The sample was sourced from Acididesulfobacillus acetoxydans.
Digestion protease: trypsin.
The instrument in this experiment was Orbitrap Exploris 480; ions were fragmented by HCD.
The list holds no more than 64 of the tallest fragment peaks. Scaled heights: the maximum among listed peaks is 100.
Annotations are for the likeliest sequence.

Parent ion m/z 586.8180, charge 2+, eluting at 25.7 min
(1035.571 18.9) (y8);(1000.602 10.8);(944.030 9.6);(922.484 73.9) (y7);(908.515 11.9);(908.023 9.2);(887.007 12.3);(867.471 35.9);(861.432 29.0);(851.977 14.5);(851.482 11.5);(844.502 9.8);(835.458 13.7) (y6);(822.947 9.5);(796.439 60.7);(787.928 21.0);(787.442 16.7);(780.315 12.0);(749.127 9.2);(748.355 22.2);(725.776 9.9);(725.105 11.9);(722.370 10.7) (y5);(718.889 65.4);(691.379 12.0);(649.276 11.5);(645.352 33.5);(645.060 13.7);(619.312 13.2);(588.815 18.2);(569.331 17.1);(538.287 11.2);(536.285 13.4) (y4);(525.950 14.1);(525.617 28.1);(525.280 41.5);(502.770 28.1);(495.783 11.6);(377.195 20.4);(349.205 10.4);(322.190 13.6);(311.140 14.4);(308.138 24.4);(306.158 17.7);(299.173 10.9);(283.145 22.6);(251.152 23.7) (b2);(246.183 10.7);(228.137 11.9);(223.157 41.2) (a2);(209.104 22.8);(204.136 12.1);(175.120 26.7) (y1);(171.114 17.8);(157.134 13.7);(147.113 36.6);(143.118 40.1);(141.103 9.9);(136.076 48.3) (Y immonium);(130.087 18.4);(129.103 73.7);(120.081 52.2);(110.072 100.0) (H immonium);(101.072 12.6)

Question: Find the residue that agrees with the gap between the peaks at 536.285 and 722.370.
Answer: The match is tryptophan (W): gap 186.085, residue mass 186.079.

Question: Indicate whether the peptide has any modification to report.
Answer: No reportable modification.

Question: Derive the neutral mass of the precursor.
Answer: First m/z − 1.00728, then × 2: 1171.621 Da.

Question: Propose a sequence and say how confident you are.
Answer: HISLWPYTR [0.99]

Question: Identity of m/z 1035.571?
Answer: The peak at m/z 1035.571 comes from y8, that is, the last 8 residues (ISLWPYTR), charge 1+.

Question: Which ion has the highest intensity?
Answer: m/z 110.072 is assigned as H immonium, that is, the immonium ion of histidine.

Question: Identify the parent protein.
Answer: PF14315 domain protein (DEACI_1704, A0A8S0X6K4), residues 172 to 180.

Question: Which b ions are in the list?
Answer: b2.